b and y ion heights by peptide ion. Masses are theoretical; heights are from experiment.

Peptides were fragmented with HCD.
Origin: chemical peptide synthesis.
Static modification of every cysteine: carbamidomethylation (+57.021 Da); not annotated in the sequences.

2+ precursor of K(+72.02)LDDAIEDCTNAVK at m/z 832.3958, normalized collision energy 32
147.113/22 "y1";
246.181/32 "y2";
314.207/100 "b2";
317.218/14 "y3";
429.234/84 "b3";
431.261/29 "y4";
532.309/11 "y5";
544.261/35 "b4";
560.769/1 "y10^2+";
566.745/7 "b9^2+";
615.298/27 "b5";
674.290/6 "b11^2+";
692.340/5 "y6";
728.383/15 "b6";
807.367/2 "y7";
857.425/8 "b7";
972.452/2 "b8";
1347.573/2 "b11"

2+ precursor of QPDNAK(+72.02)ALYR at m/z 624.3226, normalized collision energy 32
175.119/49 "y1";
226.119/7 "b2";
338.182/41 "y2";
341.146/3 "b3";
361.713/2 "y5^2+";
397.232/1 "y6^2+";
399.193/1 "b7^2+";
451.266/40 "y3";
522.303/100 "y4";
526.226/12 "b5";
722.420/71 "y5";
793.457/38 "y6";
907.500/11 "y7";
1022.527/23 "y8";
1073.526/2 "b9";
1119.579/1 "y9"

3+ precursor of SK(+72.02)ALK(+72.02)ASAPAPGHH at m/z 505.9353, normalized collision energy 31
156.077/21 "y1";
180.100/1 "b3^2+";
224.109/8 "y4^2+";
259.627/1 "y5^2+";
288.155/19 "b2";
293.136/10 "y2";
308.154/34 "y6^2+";
336.700/32 "b5^2+";
343.672/3 "y7^2+";
350.157/4 "y3";
359.193/36 "b3";
372.219/7 "b6^2+";
415.735/7 "b7^2+";
447.210/100 "y4";
451.253/2 "b8^2+";
472.277/27 "b4";
499.779/1 "b9^2+";
518.247/15 "y5";
522.765/1 "y10^2+";
535.298/1 "b10^2+";
579.307/1 "y11^2+";
612.335/5 "b12^2+";
615.300/60 "y6";
672.393/13 "b5";
686.337/6 "y7";
743.430/10 "b6";
773.369/6 "y8";
830.462/3 "b7";
844.406/4 "y9";
901.499/1 "b8"

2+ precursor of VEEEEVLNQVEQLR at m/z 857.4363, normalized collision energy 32
175.119/57 "y1";
229.118/63 "b2";
288.203/20 "y2";
358.161/38 "b3";
416.262/16 "y3";
443.741/3 "y7^2+";
487.203/21 "b4";
500.283/1 "y8^2+";
545.304/28 "y4";
614.338/1 "y10^2+";
616.246/20 "b5";
644.373/28 "y5";
715.314/12 "b6";
772.431/29 "y6";
807.902/1 "y13^2+";
828.399/3 "b7";
886.474/66 "y7";
942.441/3 "b8";
999.558/100 "y8";
1098.627/45 "y9";
1169.568/3 "b10";
1227.669/23 "y10";
1356.712/20 "y11";
1485.754/5 "y12";
1614.797/4 "y13"

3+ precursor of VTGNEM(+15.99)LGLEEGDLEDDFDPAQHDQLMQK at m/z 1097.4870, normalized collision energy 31
138.089/1 "y2^2+";
147.113/5 "y1";
201.123/4 "b2";
258.145/2 "b3";
275.171/1 "y2";
406.212/2 "y3";
450.224/2 "y7^2+";
501.230/1 "b5";
519.296/1 "y4";
598.298/6 "y10^2+";
647.354/2 "y5";
648.266/2 "b6";
655.812/1 "y11^2+";
761.350/1 "b7";
786.859/2 "y13^2+";
818.371/2 "b8";
844.373/1 "y14^2+";
899.440/3 "y7";
931.455/1 "b9";
965.436/3 "y16^2+";
1022.949/1 "y17^2+";
1027.499/1 "y8";
1051.460/2 "y18^2+";
1060.498/1 "b10";
1098.536/100 "y9";
1115.981/2 "y19^2+";
1180.503/6 "y20^2+";
1189.541/1 "b11";
1195.589/6 "y10";
1237.045/1 "y21^2+";
1265.556/8 "y22^2+";
1310.616/1 "y11";
1322.098/1 "y23^2+";
1361.589/1 "b13";
1395.615/1 "y24^2+";
1457.684/1 "y12";
1474.673/1 "b14";
1572.674/1 "b28^2+";
1572.711/1 "y13";
1596.193/1 "y28^2+";
1603.716/1 "b15";
1687.738/1 "y14";
1816.781/1 "y15"

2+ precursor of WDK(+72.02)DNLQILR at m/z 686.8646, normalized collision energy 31
175.119/100 "y1";
288.203/34 "y2";
302.114/13 "b2";
366.153/3 "b5^2+";
401.287/25 "y3";
422.695/2 "b6^2+";
486.725/3 "b7^2+";
502.230/14 "b3";
529.346/27 "y4";
536.311/9 "y8^2+";
543.267/6 "b8^2+";
617.257/2 "b4";
642.430/11 "y5";
756.473/24 "y6";
844.384/1 "b6";
871.500/41 "y7";
972.442/4 "b7";
1071.616/35 "y8";
1186.643/32 "y9"

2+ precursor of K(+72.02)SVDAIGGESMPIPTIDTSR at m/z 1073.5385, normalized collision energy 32
175.119/24 "y1";
262.151/15 "y2";
288.155/12 "b2";
363.199/16 "y3";
387.224/14 "b3";
478.226/17 "y4";
502.251/23 "b4";
573.288/32 "b5";
591.310/6 "y5";
673.835/3 "y12^2+";
686.372/15 "b6";
692.357/5 "y6";
702.345/5 "y13^2+";
727.863/1 "b14^2+";
743.393/2 "b7";
789.410/100 "y7";
800.415/1 "b8";
880.430/3 "y17^2+";
902.494/1 "y8";
929.457/1 "b9";
973.480/3 "y19^2+";
999.547/72 "y9";
1016.490/6 "b10";
1130.587/12 "y10";
1147.530/1 "b11";
1217.620/24 "y11";
1346.662/5 "y12";
1357.667/3 "b13";
1403.683/16 "y13";
1460.705/68 "y14";
1573.789/7 "y15";
1644.826/1 "y16";
1759.853/1 "y17"

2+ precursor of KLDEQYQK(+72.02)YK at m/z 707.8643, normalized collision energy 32
147.113/51 "y1";
242.186/33 "b2";
310.176/57 "y2";
357.213/29 "b3";
389.193/4 "b6^2+";
465.240/1 "y6^2+";
486.256/8 "b4";
510.292/31 "y3";
553.280/17 "b8^2+";
587.275/6 "y8^2+";
614.314/5 "b5";
634.812/3 "b9^2+";
638.351/14 "y4";
643.817/2 "y9^2+";
801.414/36 "y5";
905.436/23 "b7";
929.473/24 "y6";
1058.515/35 "y7";
1105.552/17 "b8";
1173.542/100 "y8";
1268.616/5 "b9";
1286.626/33 "y9"

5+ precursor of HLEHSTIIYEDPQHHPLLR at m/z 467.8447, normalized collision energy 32
173.089/18 "b4^3+";
175.119/100 "y1";
249.674/48 "y4^2+";
251.150/10 "b2";
259.130/5 "b4^2+";
288.203/47 "y2";
318.203/2 "y5^2+";
333.195/58 "y8^3+";
353.169/61 "b6^2+";
371.537/18 "y9^3+";
380.193/10 "b3";
386.732/18 "y6^2+";
401.287/10 "y3";
409.711/98 "b7^2+";
414.551/6 "y10^3+";
466.253/54 "b8^2+";
498.340/55 "y4";
499.288/94 "y8^2+";
517.252/23 "b4";
547.785/12 "b9^2+";
556.802/41 "y9^2+";
621.323/32 "y10^2+";
635.399/31 "y5";
702.855/37 "y11^2+";
705.331/19 "b6";
718.346/8 "b12^2+";
772.458/11 "y6";
782.376/2 "b13^2+";
818.416/25 "b7";
900.516/2 "y7";
931.500/13 "b8";
1404.702/5 "y11"

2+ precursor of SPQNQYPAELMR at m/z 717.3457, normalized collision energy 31
175.119/33 "y1";
185.092/15 "b2";
306.159/3 "y2";
313.151/13 "b3";
358.692/3 "y6^2+";
419.243/11 "y3";
427.194/18 "b4";
440.223/5 "y7^2+";
504.253/1 "y8^2+";
548.286/3 "y4";
555.252/13 "b5";
561.274/1 "y9^2+";
619.323/6 "y5";
625.303/1 "y10^2+";
673.830/11 "y11^2+";
716.376/100 "y6";
879.439/46 "y7";
886.405/1 "b8";
1007.498/16 "y8";
1015.448/1 "b9";
1121.541/26 "y9";
1249.599/13 "y10";
1259.573/1 "b11"